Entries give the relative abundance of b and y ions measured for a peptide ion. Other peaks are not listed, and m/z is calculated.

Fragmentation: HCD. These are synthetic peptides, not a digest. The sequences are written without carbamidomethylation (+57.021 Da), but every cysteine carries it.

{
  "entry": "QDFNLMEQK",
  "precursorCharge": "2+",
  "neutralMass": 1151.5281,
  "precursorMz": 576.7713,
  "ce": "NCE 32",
  "msms": {"147.11": [100, "y1"], "244.09": [35, "b2"], "275.17": [59, "y2"], "391.16": [15, "b3"], "404.21": [43, "y3"], "535.25": [93, "y4"], "648.34": [66, "y5"], "762.38": [49, "y6"], "909.45": [47, "y7"], "1024.48": [21, "y8"]}
}

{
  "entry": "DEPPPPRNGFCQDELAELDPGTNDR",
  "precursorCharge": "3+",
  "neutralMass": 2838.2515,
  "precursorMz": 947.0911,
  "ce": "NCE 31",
  "msms": {"175.12": [11, "y1"], "245.08": [10, "b2"], "290.15": [1, "y2"], "330.16": [3, "y6(2+)"], "342.13": [4, "b3"], "395.20": [2, "b7(2+)"], "404.19": [1, "y3"], "439.18": [2, "b4"], "505.24": [1, "y4"], "562.26": [2, "y5"], "659.31": [100, "y6"], "698.31": [11, "b12(2+)"], "774.34": [8, "y7"], "789.39": [1, "b7"], "887.42": [7, "y8"], "903.43": [1, "b8"], "912.40": [2, "b16(2+)"], "1016.46": [8, "y9"], "1087.50": [9, "y10"], "1107.52": [1, "b10"], "1152.52": [3, "y20(2+)"], "1200.59": [3, "y11"], "1201.05": [6, "y21(2+)"], "1249.57": [6, "y22(2+)"], "1298.10": [2, "y23(2+)"], "1329.63": [2, "y12"], "1395.61": [1, "b12"], "1444.66": [1, "y13"]}
}

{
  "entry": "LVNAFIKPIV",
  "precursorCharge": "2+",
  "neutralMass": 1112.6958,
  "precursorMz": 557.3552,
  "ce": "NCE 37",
  "msms": {"118.09": [17, "y1"], "213.16": [80, "b2"], "231.17": [8, "y2"], "327.20": [47, "b3"], "328.22": [100, "y3"], "358.74": [2, "y6(2+)"], "398.24": [16, "b4"], "442.27": [1, "b8(2+)"], "456.32": [66, "y4"], "545.31": [6, "b5"], "569.40": [15, "y5"], "658.39": [1, "b6"], "716.47": [11, "y6"], "787.51": [5, "y7"], "883.54": [3, "b8"], "901.55": [10, "y8"], "996.62": [1, "b9"], "1000.62": [1, "y9"]}
}

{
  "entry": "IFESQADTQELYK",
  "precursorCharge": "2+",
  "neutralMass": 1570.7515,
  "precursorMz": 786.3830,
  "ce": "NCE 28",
  "msms": {"147.11": [21, "y1"], "261.16": [100, "b2"], "310.18": [28, "y2"], "390.20": [32, "b3"], "391.21": [4, "y6(2+)"], "423.26": [15, "y3"], "477.23": [6, "b4"], "548.27": [3, "y9(2+)"], "552.30": [12, "y4"], "591.79": [6, "y10(2+)"], "605.29": [8, "b5"], "656.31": [5, "y11(2+)"], "676.33": [9, "b6"], "680.36": [8, "y5"], "729.84": [16, "y12(2+)"], "781.41": [26, "y6"], "791.36": [5, "b7"], "896.44": [52, "y7"], "967.47": [86, "y8"], "1095.53": [31, "y9"], "1182.56": [79, "y10"], "1311.61": [72, "y11"], "1458.67": [12, "y12"]}
}

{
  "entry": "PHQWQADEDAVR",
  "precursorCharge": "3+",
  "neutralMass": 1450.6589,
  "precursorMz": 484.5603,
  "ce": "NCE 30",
  "msms": {"175.12": [38, "y1"], "235.12": [70, "b2"], "274.19": [14, "y2"], "275.13": [31, "b4(2+)"], "339.16": [45, "b5(2+)"], "345.22": [56, "y3"], "352.66": [13, "y6(2+)"], "363.18": [43, "b3"], "374.68": [12, "b6(2+)"], "432.19": [8, "b7(2+)"], "460.25": [83, "y4"], "545.25": [3, "y9(2+)"], "549.26": [28, "b4"], "589.29": [84, "y5"], "677.32": [23, "b5"], "704.32": [100, "y6"], "748.35": [8, "b6"], "775.36": [96, "y7"], "863.38": [5, "b7"], "903.42": [5, "y8"]}
}

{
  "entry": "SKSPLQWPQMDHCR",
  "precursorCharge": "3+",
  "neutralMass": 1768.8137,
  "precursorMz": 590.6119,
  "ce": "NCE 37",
  "msms": {"175.12": [20, "y1"], "216.13": [34, "b2"], "236.61": [2, "y3(2+)"], "303.17": [11, "b3"], "335.15": [11, "y2"], "472.20": [78, "y7(2+)"], "472.21": [78, "y3"], "565.24": [3, "y8(2+)"], "587.24": [14, "y4"], "641.36": [3, "b6"], "718.28": [26, "y5"], "827.44": [3, "b7"], "846.33": [20, "y6"], "943.39": [100, "y7"], "1129.47": [26, "y8"], "1257.53": [7, "y9"]}
}

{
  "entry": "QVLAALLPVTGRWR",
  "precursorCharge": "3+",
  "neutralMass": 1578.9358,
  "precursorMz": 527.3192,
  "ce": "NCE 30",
  "msms": {"175.12": [4, "y1"], "228.13": [12, "b2"], "338.19": [1, "y5(2+)"], "341.22": [3, "b3"], "412.26": [1, "b4"], "436.25": [32, "y7(2+)"], "492.79": [20, "y8(2+)"], "549.33": [34, "y9(2+)"], "584.85": [66, "y10(2+)"], "620.37": [75, "y11(2+)"], "675.37": [3, "y5"], "676.91": [100, "y12(2+)"], "726.45": [6, "y13(2+)"], "871.49": [11, "y7"]}
}

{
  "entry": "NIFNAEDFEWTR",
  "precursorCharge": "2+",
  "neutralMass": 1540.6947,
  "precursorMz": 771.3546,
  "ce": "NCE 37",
  "msms": {"175.12": [32, "y1"], "228.13": [52, "b2"], "276.17": [16, "y2"], "375.20": [20, "b3"], "427.20": [5, "y6(2+)"], "462.25": [42, "y3"], "560.28": [5, "b5"], "591.29": [16, "y4"], "738.36": [100, "y5"], "853.38": [46, "y6"], "982.43": [48, "y7"], "1053.46": [57, "y8"], "1167.51": [68, "y9"], "1314.57": [99, "y10"]}
}

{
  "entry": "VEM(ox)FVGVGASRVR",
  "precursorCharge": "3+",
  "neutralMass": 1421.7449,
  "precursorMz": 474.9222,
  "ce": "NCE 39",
  "msms": {"175.12": [29, "y1"], "229.12": [27, "b2"], "259.16": [1, "y4(2+)"], "274.19": [5, "y2"], "294.68": [1, "y5(2+)"], "323.19": [12, "y6(2+)"], "372.73": [11, "y7(2+)"], "376.15": [8, "b3"], "401.24": [100, "y8(2+)"], "430.29": [1, "y3"], "450.77": [64, "y9(2+)"], "517.32": [2, "y4"], "524.31": [84, "y10(2+)"], "588.36": [4, "y5"], "597.82": [12, "y11(2+)"], "645.38": [28, "y6"], "662.35": [8, "y12(2+)"], "744.45": [7, "y7"], "801.47": [24, "y8"], "900.54": [6, "y9"], "1047.61": [1, "y10"]}
}

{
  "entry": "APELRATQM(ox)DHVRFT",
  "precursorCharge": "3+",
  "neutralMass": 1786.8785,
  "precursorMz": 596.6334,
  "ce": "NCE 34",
  "msms": {"120.07": [11, "y1"], "169.10": [41, "b2"], "267.13": [8, "y2"], "284.17": [3, "b5(2+)"], "298.14": [17, "b3"], "330.18": [63, "y5(2+)"], "387.70": [14, "y6(2+)"], "411.22": [4, "b4"], "423.24": [46, "y3"], "434.24": [8, "b8(2+)"], "461.22": [12, "y7(2+)"], "522.30": [73, "y4"], "565.27": [2, "b10(2+)"], "575.77": [6, "y9(2+)"], "611.29": [6, "y10(2+)"], "633.80": [8, "b11(2+)"], "638.36": [2, "b6"], "659.36": [100, "y5"], "689.34": [10, "y11(2+)"], "739.41": [12, "b7"], "745.88": [37, "y12(2+)"], "761.38": [8, "b13(2+)"], "774.39": [41, "y6"], "810.40": [71, "y13(2+)"], "858.93": [39, "y14(2+)"], "867.47": [13, "b8"], "921.42": [10, "y7"], "1129.53": [6, "b10"], "1221.57": [2, "y10"]}
}

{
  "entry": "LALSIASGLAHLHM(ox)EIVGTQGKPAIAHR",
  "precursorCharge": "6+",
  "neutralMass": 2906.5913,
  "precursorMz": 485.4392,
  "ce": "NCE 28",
  "msms": {"175.12": [18, "y1"], "185.13": [67, "b2"], "298.21": [7, "b3"], "312.18": [5, "y2"], "332.70": [26, "y6(2+)"], "379.22": [3, "y11(3+)"], "383.21": [15, "y3"], "385.24": [8, "b4"], "489.29": [3, "y9(2+)"], "496.30": [8, "y4"], "539.81": [10, "y10(2+)"], "567.34": [9, "y5"], "568.32": [35, "y11(2+)"], "617.85": [27, "y12(2+)"], "664.39": [100, "y6"], "671.03": [7, "y18(3+)"], "674.40": [9, "y13(2+)"], "694.71": [11, "y19(3+)"], "716.39": [4, "b14(2+)"], "732.40": [4, "y20(3+)"], "738.92": [5, "y14(2+)"], "751.41": [15, "y21(3+)"], "780.42": [23, "y22(3+)"], "781.09": [19, "b23(3+)"], "804.10": [32, "y23(3+)"], "804.77": [30, "b24(3+)"], "812.44": [4, "y15(2+)"], "849.51": [10, "y8"], "880.96": [7, "y16(2+)"], "937.51": [3, "y17(2+)"], "977.56": [4, "y9"], "1135.63": [4, "y11"]}
}

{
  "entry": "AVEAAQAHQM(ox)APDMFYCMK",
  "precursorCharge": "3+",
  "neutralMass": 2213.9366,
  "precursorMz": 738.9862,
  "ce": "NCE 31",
  "msms": {"147.11": [36, "y1"], "171.11": [100, "b2"], "278.15": [20, "y2"], "300.16": [32, "b3"], "371.19": [10, "b4"], "438.18": [34, "y3"], "442.23": [7, "b5"], "546.22": [10, "y8(2+)"], "601.25": [30, "y4"], "748.32": [17, "y5"], "787.82": [20, "y12(2+)"], "823.34": [10, "y13(2+)"], "879.36": [36, "y6"], "922.88": [18, "y15(2+)"], "958.40": [17, "y16(2+)"], "994.38": [8, "y7"], "1022.92": [30, "y17(2+)"], "1091.44": [50, "y8"], "1309.51": [9, "y10"]}
}

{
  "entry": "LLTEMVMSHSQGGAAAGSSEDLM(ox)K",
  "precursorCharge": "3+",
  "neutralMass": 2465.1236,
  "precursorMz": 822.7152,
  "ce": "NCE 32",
  "msms": {"147.11": [28, "y1"], "227.18": [93, "b2"], "294.15": [42, "y2"], "328.22": [23, "b3"], "407.23": [27, "y3"], "457.27": [10, "b4"], "512.73": [6, "y10(2+)"], "522.26": [21, "y4"], "588.31": [7, "b5"], "629.30": [8, "b11(2+)"], "651.30": [16, "y5"], "686.32": [18, "b13(2+)"], "721.84": [14, "b14(2+)"], "738.33": [25, "y6"], "781.35": [15, "y16(2+)"], "824.87": [6, "y17(2+)"], "825.37": [38, "y7"], "882.39": [100, "y8"], "890.39": [32, "y18(2+)"], "905.45": [6, "b8"], "908.42": [8, "b19(2+)"], "939.92": [22, "y19(2+)"], "953.42": [62, "y9"], "1005.44": [23, "y20(2+)"], "1024.46": [35, "y10"], "1042.51": [8, "b9"], "1069.96": [7, "y21(2+)"], "1095.50": [17, "y11"], "1120.48": [59, "y22(2+)"], "1152.52": [11, "y12"], "1177.03": [8, "y23(2+)"], "1209.54": [28, "y13"], "1257.60": [12, "b11"], "1337.60": [5, "y14"], "1371.64": [8, "b13"], "1424.63": [12, "y15"], "1442.68": [8, "b14"], "1648.72": [6, "y17"]}
}

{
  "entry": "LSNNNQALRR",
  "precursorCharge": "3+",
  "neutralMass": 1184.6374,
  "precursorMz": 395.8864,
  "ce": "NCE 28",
  "msms": {"175.12": [48, "y1"], "201.12": [18, "b2"], "258.17": [2, "y4(2+)"], "322.20": [13, "y5(2+)"], "379.23": [46, "y6(2+)"], "436.25": [75, "y7(2+)"], "493.27": [38, "y8(2+)"], "515.34": [37, "y4"], "536.78": [100, "y9(2+)"], "855.43": [2, "b8"]}
}